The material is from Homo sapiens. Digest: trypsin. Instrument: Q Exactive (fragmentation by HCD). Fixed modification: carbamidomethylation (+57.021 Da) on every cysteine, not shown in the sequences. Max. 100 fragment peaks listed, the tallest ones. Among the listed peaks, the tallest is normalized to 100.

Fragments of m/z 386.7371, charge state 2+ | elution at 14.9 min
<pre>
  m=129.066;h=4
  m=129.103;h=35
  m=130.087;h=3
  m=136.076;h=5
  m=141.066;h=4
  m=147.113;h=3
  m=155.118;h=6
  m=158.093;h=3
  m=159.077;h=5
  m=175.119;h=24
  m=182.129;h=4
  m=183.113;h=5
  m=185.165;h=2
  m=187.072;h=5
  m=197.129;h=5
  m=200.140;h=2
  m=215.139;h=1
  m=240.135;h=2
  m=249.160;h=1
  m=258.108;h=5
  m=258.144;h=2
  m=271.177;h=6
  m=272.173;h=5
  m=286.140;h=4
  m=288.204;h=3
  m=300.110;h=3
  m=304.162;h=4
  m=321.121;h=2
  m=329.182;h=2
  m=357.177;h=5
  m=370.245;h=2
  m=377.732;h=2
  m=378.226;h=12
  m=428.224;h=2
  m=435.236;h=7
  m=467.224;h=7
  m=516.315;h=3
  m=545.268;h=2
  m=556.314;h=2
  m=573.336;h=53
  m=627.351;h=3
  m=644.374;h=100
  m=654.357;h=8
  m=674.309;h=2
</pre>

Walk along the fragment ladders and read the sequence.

The precursor ion (m/z 386.7371, charge 2+) has a neutral mass of 771.460 Da.

y series, C-terminal residue first, counted from water plus a proton (19.018):
y1 175.119: +156.101 = R
y2 288.204: +113.085 = L/I
y4 516.315: +228.111 = maybe D + L/I, or E + V, or M + P; order not shown
y5 573.336: +57.021 = G
y6 644.374: +71.038 = A
Interval from the last y ion to the full peptide (MH+): 128.09 = K

Together the steps give KAG<gap 228.111>LR, with each open stretch written as its mass. I and L are not distinguished.

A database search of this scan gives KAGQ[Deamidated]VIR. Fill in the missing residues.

228.111 = Q[Deamidated]V (calculated 228.111)
The whole peptide comes to 771.460 Da, against 771.460 measured.

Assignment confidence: secure, 98%
Labelled peaks: 129.066 int(AG); 158.093 y1-17; 159.077 int(GQ[Deamidated]-28); 175.119 y1; 182.129 b2-18; 183.113 b2-17; 187.072 int(GQ[Deamidated]); 200.140 b2; 240.135 b3-17; 258.108 int(AGQ[Deamidated]); 271.177 y2-17; 286.140 int(GQ[Deamidated]V); 288.204 y2; 357.177 int(AGQ[Deamidated]V); 370.245 y3-17; 377.732 p-18(2+); 378.226 p-17(2+); 516.315 y4; 556.314 y5-17; 573.336 y5; 627.351 y6-17; 644.374 y6